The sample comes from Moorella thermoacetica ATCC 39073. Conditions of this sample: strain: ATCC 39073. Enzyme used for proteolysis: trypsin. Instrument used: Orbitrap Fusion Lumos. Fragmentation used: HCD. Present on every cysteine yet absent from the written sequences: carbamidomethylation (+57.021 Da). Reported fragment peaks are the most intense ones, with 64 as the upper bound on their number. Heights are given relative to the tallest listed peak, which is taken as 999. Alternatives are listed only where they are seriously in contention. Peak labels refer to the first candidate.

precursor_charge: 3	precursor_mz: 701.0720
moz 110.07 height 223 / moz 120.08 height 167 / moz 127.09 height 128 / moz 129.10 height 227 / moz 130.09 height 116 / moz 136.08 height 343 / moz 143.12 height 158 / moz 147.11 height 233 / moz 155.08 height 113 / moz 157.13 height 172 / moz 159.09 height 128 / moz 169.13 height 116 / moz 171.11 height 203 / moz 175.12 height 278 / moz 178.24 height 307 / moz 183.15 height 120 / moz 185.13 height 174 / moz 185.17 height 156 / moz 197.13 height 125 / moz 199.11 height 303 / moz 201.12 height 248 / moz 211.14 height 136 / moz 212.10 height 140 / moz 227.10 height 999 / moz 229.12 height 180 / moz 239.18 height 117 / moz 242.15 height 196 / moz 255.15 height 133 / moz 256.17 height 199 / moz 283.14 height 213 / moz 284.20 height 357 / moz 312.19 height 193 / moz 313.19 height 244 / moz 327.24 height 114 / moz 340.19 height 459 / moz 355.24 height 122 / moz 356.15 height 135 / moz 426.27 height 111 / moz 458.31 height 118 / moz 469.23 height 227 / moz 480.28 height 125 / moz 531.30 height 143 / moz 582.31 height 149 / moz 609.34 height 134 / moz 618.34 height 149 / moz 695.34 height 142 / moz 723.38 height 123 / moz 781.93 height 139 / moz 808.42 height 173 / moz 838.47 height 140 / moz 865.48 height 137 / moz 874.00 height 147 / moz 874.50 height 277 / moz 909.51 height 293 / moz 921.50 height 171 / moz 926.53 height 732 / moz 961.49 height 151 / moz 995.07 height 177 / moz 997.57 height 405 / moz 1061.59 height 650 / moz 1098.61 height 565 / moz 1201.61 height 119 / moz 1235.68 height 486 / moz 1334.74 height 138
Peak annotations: 110.07: imm(H), 143.12: a2+, 171.11: b2+, 175.12: y1+, 242.15: internal GLA, 256.17: internal LAA, 284.20: b3+, 313.19: internal GLAA, 327.24: a4+, 340.19: internal PEL, 355.24: b4+, 426.27: b5+, 458.31: y4+, 469.23: internal PELE, 609.34: y11-H2O++, 618.34: y11++, 781.93: y14++, 838.47: y15++, 865.48: y16-NH3++, 874.00: y16++, 874.50: y16++ isotope, 909.51: y17++, 926.53: y8+, 997.57: y9+, 1098.61: y10+, 1235.68: y11+, 1334.74: y12+
What it could be:
- LGLAALVEVHTAPELEVALR	99%
Mods: none; Elemental formula: C95H161N25O28; Intensity explained: 47%; Bonds covered: 12 of 19; Neutral mass: 2100.194 Da; Order taken from the database: L1-G2, V7-E8, P13-E16, V17-L19